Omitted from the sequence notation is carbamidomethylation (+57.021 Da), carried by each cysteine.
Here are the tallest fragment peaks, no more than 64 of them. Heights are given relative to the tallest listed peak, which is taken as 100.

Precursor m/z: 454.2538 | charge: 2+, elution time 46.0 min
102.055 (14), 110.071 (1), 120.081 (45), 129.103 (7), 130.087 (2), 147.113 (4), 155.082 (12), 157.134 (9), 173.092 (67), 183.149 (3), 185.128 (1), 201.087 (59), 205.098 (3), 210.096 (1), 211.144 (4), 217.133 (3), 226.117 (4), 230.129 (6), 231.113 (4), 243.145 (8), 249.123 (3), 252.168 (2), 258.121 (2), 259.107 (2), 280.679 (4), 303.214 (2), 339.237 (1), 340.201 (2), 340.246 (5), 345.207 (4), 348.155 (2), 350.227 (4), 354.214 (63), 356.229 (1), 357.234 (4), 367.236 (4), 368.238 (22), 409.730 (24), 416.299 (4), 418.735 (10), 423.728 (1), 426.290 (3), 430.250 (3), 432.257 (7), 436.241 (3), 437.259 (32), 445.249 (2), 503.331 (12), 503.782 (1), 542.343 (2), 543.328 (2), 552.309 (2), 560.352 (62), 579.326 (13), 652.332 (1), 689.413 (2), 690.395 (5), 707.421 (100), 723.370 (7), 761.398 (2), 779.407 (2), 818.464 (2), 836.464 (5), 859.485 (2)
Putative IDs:
  AEFGSLRK 0.99
Formula: C40H66N12O12 | Theoretical neutral mass: 906.4923 Da | Intensity explained: 73% | Cleavages seen: 7 of 7 | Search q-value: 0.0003 | Measured neutral mass: 906.493 Da
Marked peaks: 707.421: y6 | 173.092: a2 | 354.214: y6²⁺ | 560.352: y5 | 201.087: b2 | 120.081: F immonium | 409.730: y7-H2O²⁺ | 102.055: E immonium | 503.331: y4 | 418.735: y7²⁺ | 129.103: y1-H2O | 836.464: y7 | 690.395: y6-NH3 | 416.299: y3 | 345.207: y6-H2O²⁺ | 147.113: y1 | 280.679: y5²⁺ | 205.098: internal-FG | 689.413: y6-H2O | 303.214: y2 | 542.343: y5-H2O | 445.249: precursor-H2O²⁺ | 543.328: y5-NH3 | 130.087: y1-NH3 | 348.155: b3 | 761.398: b7 | 252.168: y4²⁺

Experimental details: Bead-beating lysis in 5% SDS, S-Trap digestion with trypsin, 1 µg peptides on 75 cm PepMap C18 nanoLC, 140 min gradient, Orbitrap Exploris 480 DDA top-15. Recorded for this sample: material: tempeh; extract: SDS lysate, S-Trap tryptic peptides. Peptides were produced with trypsin as the protease. Precursors were fragmented using HCD; instrument: Orbitrap Exploris 480.